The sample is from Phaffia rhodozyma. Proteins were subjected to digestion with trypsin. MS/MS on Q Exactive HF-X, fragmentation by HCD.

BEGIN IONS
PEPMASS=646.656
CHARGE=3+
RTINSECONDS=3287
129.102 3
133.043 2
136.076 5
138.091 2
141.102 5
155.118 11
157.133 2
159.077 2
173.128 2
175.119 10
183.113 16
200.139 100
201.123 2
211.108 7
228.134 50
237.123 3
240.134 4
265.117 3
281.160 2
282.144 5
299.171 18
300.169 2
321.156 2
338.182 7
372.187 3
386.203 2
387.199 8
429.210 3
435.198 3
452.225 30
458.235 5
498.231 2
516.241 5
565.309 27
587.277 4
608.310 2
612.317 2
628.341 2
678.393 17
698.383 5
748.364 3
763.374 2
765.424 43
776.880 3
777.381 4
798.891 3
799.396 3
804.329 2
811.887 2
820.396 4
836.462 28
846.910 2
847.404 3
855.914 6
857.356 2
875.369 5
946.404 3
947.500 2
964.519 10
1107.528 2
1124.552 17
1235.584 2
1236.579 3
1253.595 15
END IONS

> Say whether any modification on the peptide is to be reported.
Yes. Reportable: a diglycine remnant of ubiquitin on K6 and carbamidomethylation on C8.

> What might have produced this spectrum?
NLASGK(+114.04)EC(+57.02)QASLINYR
Assignment confidence: 0.99
Not ruled out: none in contention

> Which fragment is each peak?
200.139 [a2+], 228.134 [b2+], 765.424 [y6+], 452.225 [y3+], 836.462 [y7+], 565.309 [y4+], 299.171 [b3+], 1124.552 [y9+], 678.393 [y5+], 183.113 [int. SL-H2O], 1253.595 [y10+], 175.119 [y1+], 964.519 [y8+], 387.199 [int. SGK(+114.04)], 338.182 [y2+], 211.108 [b2-NH3+], 855.914 [y14++], 516.241 [int. SGK(+114.04)E], 458.235 [int. ASGK(+114.04)], 282.144 [b3-NH3+], 136.076 [Y immonium], 820.396 [y13++], 777.381 [y12++ isotope], 776.880 [y12++], 429.210 [int. GK(+114.04)E], 372.187 [int. K(+114.04)E], 748.364 [y11++], 435.198 [y3-NH3+], 847.404 [y14-NH3++], 173.128 [int. SL-CO], 1107.528 [y9-NH3+], 811.887 [y13-NH3++], 281.160 [b3-H2O+], 846.910 [y14-H2O++], 321.156 [y2-NH3+], 159.077 [int. AS], 300.169 [int. GK(+114.04)], 947.500 [y8-NH3+], 201.123 [int. SL], 1235.584 [y10-H2O+], 386.203 [b4+], 133.043 [C(cam) immonium]